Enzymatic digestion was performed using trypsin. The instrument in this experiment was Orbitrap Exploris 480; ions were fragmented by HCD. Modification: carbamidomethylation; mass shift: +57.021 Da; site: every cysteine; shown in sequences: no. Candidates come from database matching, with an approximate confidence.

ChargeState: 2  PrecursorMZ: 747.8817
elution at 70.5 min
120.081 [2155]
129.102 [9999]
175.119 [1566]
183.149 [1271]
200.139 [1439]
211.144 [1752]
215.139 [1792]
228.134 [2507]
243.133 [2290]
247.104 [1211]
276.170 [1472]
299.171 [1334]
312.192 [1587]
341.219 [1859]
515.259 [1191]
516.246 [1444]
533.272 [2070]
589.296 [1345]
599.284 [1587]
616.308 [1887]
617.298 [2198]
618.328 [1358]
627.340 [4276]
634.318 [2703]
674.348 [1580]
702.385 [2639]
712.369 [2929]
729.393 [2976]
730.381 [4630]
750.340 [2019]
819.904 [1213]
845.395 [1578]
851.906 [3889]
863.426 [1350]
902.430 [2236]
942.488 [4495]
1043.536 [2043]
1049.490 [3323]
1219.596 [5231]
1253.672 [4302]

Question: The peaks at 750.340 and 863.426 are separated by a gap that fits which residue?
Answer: The observed gap, 113.086, agrees with the residue mass of leucine or isoleucine (L/I), 113.084.

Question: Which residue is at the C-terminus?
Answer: Arginine [R].

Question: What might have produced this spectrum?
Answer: FKGLGEISPDEFR
Confidence in the match: near certain, 99%

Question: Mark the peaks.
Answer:
immonium F 120.081
y1 175.119
int GLG 228.134
b2 276.170
y9-H2O++ 516.246
y12++ 674.348
y6 750.340
y7 863.426
y9 1049.490
y11 1219.596